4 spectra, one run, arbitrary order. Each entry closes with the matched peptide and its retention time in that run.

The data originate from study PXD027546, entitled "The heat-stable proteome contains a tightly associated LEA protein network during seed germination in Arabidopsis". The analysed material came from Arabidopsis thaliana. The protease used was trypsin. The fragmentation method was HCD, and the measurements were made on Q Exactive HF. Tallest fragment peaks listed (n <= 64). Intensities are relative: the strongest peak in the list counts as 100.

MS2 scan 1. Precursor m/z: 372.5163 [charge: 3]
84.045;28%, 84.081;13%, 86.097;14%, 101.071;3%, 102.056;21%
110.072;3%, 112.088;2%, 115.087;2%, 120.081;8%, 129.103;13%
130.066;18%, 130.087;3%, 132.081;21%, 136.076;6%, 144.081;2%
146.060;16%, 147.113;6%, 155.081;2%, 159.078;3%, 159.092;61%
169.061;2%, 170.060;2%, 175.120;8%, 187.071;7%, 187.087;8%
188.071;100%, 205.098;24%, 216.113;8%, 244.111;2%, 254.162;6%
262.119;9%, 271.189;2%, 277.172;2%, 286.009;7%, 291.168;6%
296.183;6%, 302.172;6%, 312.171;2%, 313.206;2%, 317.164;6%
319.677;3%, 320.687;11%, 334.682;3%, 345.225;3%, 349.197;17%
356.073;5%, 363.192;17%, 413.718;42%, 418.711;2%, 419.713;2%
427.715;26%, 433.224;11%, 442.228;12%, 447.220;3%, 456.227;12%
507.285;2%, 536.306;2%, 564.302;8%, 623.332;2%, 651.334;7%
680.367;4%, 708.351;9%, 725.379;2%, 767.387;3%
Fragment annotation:
| m/z | ion |
|---|---|
| 84.045 | immonium E-H2O |
| 102.056 | immonium E |
| 112.088 | immonium R-NH3 |
| 159.092 | immonium W |
| 187.087 | y1-H2O |
| 205.098 | y1 |
| 262.119 | y2 |
| 291.168 | b6(2+) |
| 296.183 | b2-NH3 |
| 313.206 | b2 |
| 334.682 | b7(2+) |
| 363.192 | b8(2+) |
| 418.711 | b9-H2O(2+) |
| 427.715 | b9(2+) |
| 447.220 | b10-H2O(2+) |
| 456.227 | b10(2+) |
| 507.285 | b5-NH3 |
| 564.302 | b6-NH3 |
| 651.334 | b7-NH3 |
| 708.351 | b8-NH3 |
| 725.379 | b8 |
Top candidate: RRPGGGSGEGW
Match confidence: very strong, 99%
RT (min): 17.6

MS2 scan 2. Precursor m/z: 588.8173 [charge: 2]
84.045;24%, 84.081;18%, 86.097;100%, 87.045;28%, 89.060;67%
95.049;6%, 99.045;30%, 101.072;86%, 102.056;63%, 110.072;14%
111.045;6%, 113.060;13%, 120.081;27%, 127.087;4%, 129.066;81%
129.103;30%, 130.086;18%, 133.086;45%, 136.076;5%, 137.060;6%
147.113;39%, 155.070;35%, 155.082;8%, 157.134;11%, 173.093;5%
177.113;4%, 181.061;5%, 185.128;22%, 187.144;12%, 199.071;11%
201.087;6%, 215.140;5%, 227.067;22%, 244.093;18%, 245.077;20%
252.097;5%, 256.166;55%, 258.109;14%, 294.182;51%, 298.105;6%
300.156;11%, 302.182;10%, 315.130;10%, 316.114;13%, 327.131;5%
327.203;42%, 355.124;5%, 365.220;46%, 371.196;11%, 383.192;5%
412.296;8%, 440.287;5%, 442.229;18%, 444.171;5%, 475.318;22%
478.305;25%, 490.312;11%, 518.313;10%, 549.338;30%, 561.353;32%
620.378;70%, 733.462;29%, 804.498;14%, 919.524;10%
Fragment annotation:
| m/z | ion |
|---|---|
| 84.045 | immonium E-H2O |
| 84.081 | immonium K-NH3 |
| 86.097 | immonium L/I |
| 101.072 | a2 |
| 102.056 | immonium E |
| 120.081 | immonium F |
| 129.066 | b2 |
| 129.103 | y1-H2O |
| 130.086 | y1-NH3 |
| 147.113 | y1 |
| 157.134 | int(AI-CO) |
| 173.093 | int(AE-CO) |
| 185.128 | int(AI) |
| 201.087 | int(AE) |
| 227.067 | int(ED-H2O) |
| 245.077 | int(ED) |
| 256.166 | int(AIA) |
| 258.109 | b3 |
| 294.182 | y2 |
| 298.105 | int(AED-H2O) |
| 300.156 | int(DAI) |
| 302.182 | y6-NH3(2+) |
| 316.114 | int(AED) |
| 327.203 | int(AIAA) |
| 355.124 | b4-H2O |
| 365.220 | y3 |
| 371.196 | int(DAIA) |
| 444.171 | b5 |
| 478.305 | y4 |
| 549.338 | y5 |
| 620.378 | y6 |
| 733.462 | y7 |
| 804.498 | y8 |
| 919.524 | y9 |
Top candidate: GAEDAIAALAFK
Match confidence: very strong, 99%
RT (min): 63.6

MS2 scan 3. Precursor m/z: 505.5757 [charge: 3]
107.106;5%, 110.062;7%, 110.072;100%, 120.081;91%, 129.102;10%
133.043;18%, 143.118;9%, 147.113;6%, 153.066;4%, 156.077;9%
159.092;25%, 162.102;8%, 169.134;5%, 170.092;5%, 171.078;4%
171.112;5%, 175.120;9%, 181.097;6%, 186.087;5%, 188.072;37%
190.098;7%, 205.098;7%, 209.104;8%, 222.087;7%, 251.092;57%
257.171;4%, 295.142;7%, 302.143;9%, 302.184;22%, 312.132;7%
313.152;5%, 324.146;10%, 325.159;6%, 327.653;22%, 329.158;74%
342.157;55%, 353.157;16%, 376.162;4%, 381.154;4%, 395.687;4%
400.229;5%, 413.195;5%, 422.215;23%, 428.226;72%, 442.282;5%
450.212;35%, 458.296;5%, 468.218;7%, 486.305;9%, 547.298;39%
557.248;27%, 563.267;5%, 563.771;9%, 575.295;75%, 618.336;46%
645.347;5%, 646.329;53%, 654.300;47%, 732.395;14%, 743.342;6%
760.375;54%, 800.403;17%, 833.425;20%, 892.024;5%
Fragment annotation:
| m/z | ion |
|---|---|
| 110.072 | immonium H |
| 120.081 | immonium F |
| 156.077 | b3-H2O(2+) |
| 159.092 | immonium W |
| 186.087 | int(AN) |
| 205.098 | y1 |
| 209.104 | int(AH) |
| 295.142 | int(NTP-H2O) |
| 312.132 | b3-NH3 |
| 313.152 | int(NTP) |
| 324.146 | y2-H2O |
| 327.653 | y6(2+) |
| 329.158 | b3 |
| 342.157 | y2 |
| 353.157 | int(GSAH) |
| 400.229 | a4 |
| 413.195 | y3 |
| 428.226 | b4 |
| 450.212 | int(PGSAH) |
| 547.298 | a5 |
| 557.248 | y5 |
| 575.295 | b5 |
| 618.336 | a6 |
| 646.329 | b6 |
| 654.300 | y6 |
| 743.342 | b7-NH3 |
| 760.375 | b7 |
Top candidate: RGDVFANTPGSAHW
Match confidence: very strong, 99%
RT (min): 43.1

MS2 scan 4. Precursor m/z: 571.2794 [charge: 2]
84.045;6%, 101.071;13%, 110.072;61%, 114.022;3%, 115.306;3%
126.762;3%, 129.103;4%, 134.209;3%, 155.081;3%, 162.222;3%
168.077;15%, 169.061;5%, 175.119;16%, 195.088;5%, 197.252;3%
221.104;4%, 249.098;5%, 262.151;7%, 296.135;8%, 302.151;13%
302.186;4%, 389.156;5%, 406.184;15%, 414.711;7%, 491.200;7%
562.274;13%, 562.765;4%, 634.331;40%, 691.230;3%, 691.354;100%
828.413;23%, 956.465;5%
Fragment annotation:
| m/z | ion |
|---|---|
| 84.045 | immonium Q-NH3 |
| 101.071 | a1 |
| 110.072 | immonium H |
| 155.081 | int(GP) |
| 168.077 | b2-H2O |
| 169.061 | b2-NH3 |
| 175.119 | y1 |
| 195.088 | int(HG) |
| 262.151 | y2 |
| 296.135 | b3-H2O |
| 302.151 | int(GPF) |
| 414.711 | y7(2+) |
| 491.200 | b5-NH3 |
| 562.274 | precursor-H2O(2+) |
| 562.765 | precursor-NH3(2+) |
| 634.331 | y5 |
| 691.354 | y6 |
| 828.413 | y7 |
| 956.465 | y8 |
Top candidate: QGQHGPFQSR
Match confidence: very strong, 99%
RT (min): 13.6